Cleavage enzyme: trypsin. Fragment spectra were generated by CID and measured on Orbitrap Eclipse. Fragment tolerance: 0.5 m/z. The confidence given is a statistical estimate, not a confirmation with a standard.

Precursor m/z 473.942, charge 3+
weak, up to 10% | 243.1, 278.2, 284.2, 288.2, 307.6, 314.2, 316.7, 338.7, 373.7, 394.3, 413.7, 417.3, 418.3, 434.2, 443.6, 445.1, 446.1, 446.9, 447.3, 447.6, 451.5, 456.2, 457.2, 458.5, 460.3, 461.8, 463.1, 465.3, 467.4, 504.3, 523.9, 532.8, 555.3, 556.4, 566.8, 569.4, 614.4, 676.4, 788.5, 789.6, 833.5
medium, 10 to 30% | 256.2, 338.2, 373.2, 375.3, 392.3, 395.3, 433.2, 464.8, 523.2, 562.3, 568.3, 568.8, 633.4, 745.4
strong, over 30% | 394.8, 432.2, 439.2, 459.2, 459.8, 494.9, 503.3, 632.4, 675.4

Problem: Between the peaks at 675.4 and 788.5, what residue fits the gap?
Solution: The residue mass of leucine or isoleucine (L/I) is 113.1, which matches the gap of 113.1.

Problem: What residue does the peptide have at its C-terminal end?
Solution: Arginine, i.e. R.

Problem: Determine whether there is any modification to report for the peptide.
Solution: The answer is yes: a TMTpro tag on the N-terminus.

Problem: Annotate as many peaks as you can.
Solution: 288.2: y2 +LR; 375.3: y3 +S; 432.2: y4 +G; 503.3: y5 +A; 632.4: y6 +E; 316.7: y6^2+; 745.4: y7 +L; 373.2: y7^2+; 562.3: b2 +(tmtpro)-EQ; 675.4: b3 +L; 338.2: b3^2+; 788.5: b4 +L; 394.8: b4^2+; 459.2: b5^2+ +E; 494.9: b6^2+ +A; 523.2: b7^2+ +G; 566.8: b8^2+ +S; 614.4: b9-H2O^2+; 433.2: y4 13C; 504.3: y5 13C; 633.4: y6 13C; 676.4: b3 13C; 789.6: b4 13C

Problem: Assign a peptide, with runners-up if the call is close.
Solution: (tmtpro)-EQLLEAGSLR (99%)